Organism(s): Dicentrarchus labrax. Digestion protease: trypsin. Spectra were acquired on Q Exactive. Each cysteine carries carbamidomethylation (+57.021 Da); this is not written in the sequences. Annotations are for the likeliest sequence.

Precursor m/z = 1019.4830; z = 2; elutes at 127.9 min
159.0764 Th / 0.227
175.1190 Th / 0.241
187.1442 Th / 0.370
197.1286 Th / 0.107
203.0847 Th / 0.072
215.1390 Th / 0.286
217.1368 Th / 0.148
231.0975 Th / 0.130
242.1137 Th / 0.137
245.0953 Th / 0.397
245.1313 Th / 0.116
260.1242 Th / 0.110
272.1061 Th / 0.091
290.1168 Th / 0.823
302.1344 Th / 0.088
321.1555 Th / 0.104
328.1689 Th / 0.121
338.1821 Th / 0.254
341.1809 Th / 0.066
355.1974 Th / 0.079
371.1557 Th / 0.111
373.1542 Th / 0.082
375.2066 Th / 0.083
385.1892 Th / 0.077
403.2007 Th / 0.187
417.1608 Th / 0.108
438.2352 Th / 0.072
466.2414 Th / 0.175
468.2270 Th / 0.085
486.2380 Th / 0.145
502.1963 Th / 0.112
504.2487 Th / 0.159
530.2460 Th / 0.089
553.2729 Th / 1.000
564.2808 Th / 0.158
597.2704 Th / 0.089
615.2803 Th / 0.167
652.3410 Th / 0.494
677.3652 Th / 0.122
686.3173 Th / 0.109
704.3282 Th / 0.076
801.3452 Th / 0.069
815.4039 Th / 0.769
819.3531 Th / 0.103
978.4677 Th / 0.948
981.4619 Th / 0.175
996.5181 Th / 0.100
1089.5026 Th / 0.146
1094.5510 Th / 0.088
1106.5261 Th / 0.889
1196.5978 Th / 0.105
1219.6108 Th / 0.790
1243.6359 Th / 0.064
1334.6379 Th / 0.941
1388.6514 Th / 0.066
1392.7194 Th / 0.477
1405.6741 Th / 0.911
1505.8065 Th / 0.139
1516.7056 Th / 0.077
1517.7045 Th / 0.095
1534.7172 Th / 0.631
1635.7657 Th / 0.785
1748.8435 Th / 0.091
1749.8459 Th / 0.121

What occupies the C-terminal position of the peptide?
R = arginine.

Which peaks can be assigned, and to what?
y1 +R 175.12, y2 +Y 338.18, y3 +Q 466.24, y4 +S 553.27, y5 +V 652.34, y6 +Y 815.40, y7 +Y 978.47, y8 +Q 1106.53, y9 +L 1219.61, y10 +D 1334.64, y11 +A 1405.67, y12 +E 1534.72, y13 +T 1635.77, y14 +L 1748.84, b2 +SA 159.08, b3 +M 290.12, b4 +L 403.20, b5 +T 504.25, b7 +EA 704.33, b8 +D 819.35, y2-NH3 321.16, y8-NH3 1089.50, y11-NH3 1388.65, y12-H2O 1516.71, b3-H2O 272.11, b4-H2O 385.19, b5-H2O 486.24, b6-H2O 615.28, b7-H2O 686.32, b8-H2O 801.35, a4 375.21, internal AM 203.08, internal ML-CO 217.14, internal TE 231.10, internal ML 245.13, internal TEA 302.13, internal TEAD 417.16, y12-H2O iso1 1517.70, y14 iso1 1749.85

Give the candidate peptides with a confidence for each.
SAMLTEADLQYYVSQYR
Assignment confidence: 99%
Not ruled out: none found
Apparently also in the isolation window: TLTGTVIDSGDGVTHVIPVAEGYVIGSCIK, charge 3, m/z 1020.20; its peaks: b2 215.14, y5 564.28, y6 677.37, y9 996.52, y11 1196.60, y13 1392.72, y14 1505.81